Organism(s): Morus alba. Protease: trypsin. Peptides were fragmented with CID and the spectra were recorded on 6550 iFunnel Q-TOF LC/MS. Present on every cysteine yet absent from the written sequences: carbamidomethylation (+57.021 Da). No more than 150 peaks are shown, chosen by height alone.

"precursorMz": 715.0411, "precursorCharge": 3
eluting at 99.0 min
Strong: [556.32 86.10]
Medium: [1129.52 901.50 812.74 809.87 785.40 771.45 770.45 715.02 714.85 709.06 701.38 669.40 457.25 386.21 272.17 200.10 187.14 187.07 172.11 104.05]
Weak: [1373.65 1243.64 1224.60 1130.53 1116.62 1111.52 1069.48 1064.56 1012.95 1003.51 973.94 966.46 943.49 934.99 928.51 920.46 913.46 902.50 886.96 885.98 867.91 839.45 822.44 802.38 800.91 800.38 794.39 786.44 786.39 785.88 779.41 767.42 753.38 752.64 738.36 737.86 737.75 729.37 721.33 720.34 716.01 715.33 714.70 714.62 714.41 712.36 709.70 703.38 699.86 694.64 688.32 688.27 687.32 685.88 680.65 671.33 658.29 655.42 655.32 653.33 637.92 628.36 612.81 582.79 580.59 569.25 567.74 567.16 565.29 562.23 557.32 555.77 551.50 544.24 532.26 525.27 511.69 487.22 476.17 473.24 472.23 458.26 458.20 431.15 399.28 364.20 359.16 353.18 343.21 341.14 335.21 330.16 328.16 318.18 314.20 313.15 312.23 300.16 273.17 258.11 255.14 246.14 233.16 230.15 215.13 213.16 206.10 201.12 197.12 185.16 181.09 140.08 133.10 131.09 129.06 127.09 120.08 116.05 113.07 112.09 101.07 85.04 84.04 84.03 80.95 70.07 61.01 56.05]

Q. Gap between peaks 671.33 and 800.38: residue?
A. The observed gap, 129.05, agrees with the residue mass of glutamate (E), 129.04.

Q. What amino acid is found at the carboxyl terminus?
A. Arginine (R).

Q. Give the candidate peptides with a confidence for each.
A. AGELTAQELDTLMTIVANPR
Assignment confidence: confident

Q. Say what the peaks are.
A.
y2 272.17
y3 386.21
y4 457.25
y5 556.32
y6 669.40
y6²⁺ 335.21
y7 770.45
y8 901.50
y14²⁺ 800.91
y16²⁺ 886.96
y17²⁺ 943.49
b2 129.06
b3 258.11
b7 671.33
b8 800.38
b9 913.46
b11 1129.52
b13 1373.65
y2-NH3 255.14
y17-NH3²⁺ 934.99
b4-H2O 353.18
b6-H2O 525.27
b7-H2O 653.33
b11-H2O 1111.52
b12-H2O 1224.60
immonium P 70.07
immonium L/I 86.10
immonium M 104.05
immonium R-NH3 112.09
y5 iso1 557.32
y8 iso1 902.50
b11 iso1 1130.53

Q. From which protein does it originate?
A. 40S ribosomal protein S18 (L484_004459, W9QUI9, Morus notabilis), residues 56 to 75.

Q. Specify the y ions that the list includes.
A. y2, y3, y4, y5, y6, y7, y8, y14, y16 and y17.

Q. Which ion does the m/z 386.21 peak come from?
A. Assignment for m/z 386.21: y3, i.e. the last 3 residues (NPR), charge 1+.